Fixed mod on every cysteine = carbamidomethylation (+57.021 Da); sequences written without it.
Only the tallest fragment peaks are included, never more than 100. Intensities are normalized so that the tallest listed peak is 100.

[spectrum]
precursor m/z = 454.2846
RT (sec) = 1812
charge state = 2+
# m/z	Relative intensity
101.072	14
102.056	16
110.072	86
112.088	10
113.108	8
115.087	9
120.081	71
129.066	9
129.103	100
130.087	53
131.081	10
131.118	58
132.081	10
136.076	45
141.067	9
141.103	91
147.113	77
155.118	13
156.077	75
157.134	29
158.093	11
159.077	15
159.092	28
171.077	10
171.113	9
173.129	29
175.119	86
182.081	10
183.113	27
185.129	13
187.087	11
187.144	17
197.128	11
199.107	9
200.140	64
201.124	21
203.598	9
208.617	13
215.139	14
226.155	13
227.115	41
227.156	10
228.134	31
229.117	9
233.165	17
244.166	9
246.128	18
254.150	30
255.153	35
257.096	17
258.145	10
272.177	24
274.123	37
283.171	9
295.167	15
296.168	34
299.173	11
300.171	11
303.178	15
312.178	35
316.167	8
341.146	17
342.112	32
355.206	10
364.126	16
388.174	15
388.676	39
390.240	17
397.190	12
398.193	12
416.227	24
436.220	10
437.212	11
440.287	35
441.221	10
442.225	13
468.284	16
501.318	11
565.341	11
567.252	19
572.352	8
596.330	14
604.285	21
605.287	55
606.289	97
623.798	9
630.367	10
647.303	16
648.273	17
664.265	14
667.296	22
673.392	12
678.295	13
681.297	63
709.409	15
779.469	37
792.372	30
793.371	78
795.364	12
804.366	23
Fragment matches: 147.113: y1 +K; 440.287: y4 +PPV; 779.469: y7 +PEL; 390.240: y7++; 226.155: b2 +KP; 468.284: b4 +EL; 565.341: b5 +P; 283.171: b5++; 129.103: y1-H2O; 130.087: y1-NH3; 102.056: imm E
Likeliest peptide: KPELPPVK - good, 90%
Modifications: none
Calculated mass: 906.5539 Da
Mass error: +0.9 ppm
Cleavages seen: 5 of 7
Protein: Titin (TTN, Q8WZ42)
Protein positions: 11640-11647
Taxon: Homo sapiens
Observed mass: 906.555 Da

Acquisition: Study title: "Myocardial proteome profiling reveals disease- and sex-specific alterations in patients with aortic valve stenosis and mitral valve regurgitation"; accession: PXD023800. Sampled organism(s): Homo sapiens. Sample conditions: run type: pooled QC; method: Q Exactive HF-X, label-free data-dependent acquisition, unfractionated. The proteins had been digested by trypsin. The technique used to fragment the peptides was HCD.